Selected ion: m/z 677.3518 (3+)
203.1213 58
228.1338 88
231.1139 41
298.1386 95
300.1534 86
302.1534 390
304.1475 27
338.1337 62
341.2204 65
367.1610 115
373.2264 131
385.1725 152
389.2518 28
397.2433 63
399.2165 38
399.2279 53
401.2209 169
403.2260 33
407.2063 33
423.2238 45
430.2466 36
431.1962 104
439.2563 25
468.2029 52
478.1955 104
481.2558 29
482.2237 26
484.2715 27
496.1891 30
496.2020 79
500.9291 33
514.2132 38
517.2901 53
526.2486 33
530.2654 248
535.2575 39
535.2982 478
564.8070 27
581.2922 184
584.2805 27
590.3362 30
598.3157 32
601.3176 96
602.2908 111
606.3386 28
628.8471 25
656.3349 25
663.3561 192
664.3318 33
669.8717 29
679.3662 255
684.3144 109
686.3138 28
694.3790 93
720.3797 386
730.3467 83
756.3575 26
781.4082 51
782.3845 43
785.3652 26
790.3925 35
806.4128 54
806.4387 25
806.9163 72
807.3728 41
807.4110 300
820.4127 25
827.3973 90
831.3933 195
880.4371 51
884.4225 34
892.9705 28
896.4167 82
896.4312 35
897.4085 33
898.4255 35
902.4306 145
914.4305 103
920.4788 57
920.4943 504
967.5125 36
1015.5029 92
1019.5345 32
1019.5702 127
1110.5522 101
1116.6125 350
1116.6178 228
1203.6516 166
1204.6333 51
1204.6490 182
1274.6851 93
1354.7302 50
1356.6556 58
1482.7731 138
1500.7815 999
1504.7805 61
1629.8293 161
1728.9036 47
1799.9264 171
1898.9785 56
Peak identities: 535.2982 is y5; 606.3386 is y6; 663.3561 is y7; 720.3797 is y8; 807.4110 is y9; 920.4943 is y10; 1019.5702 is y11; 1116.6178 is y12; 1203.6516 is y13; 1274.6851 is y14; 1500.7815 is y16; 1629.8293 is y17; 1728.9036 is y18; 1799.9264 is y19; 1898.9785 is y20; 231.1139 is b2; 302.1534 is b3; 401.2209 is b4; 530.2654 is b5; 756.3575 is b7; 827.3973 is b8; 914.4305 is b9; 1110.5522 is b11; 790.3925 is y9-NH3; 628.8471 is y14-H2O^2+; 1482.7731 is y16-H2O; 806.4128 is y17-H2O^2+; 896.4167 is b9-H2O; 203.1213 is a2; 373.2264 is a4; 298.1386 is PEA internal; 300.1534 is AVE internal; 385.1725 is PEAS internal; 397.2433 is SPVL internal; 482.2237 is PEASP internal; 581.2922 is PEASPV internal; 806.9163 is y17-H2O^2+ isotope; 1204.6490 is y13 isotope
Ranking:
  MVAVEPEASPVLSGGAPGPHK, 99%
Molecular formula: C89H144N24O28S | Monoisotopic mass: 2029.0303 Da | Backbone bonds with an ion: 15 of 20 | Source protein: cysteine synthase (CCNA_03740, A0A0H3CE62) | Location: 219-239 | Taxon: Caulobacter vibrioides | Stretches of unproven order: P6-E7, P17-K21

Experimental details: Sampled organism(s): Caulobacter vibrioides NA1000. Recorded for this sample: strain: NA1000; medium: PYE. For digestion, trypsin was used. Spectrometer: timsTOF Pro.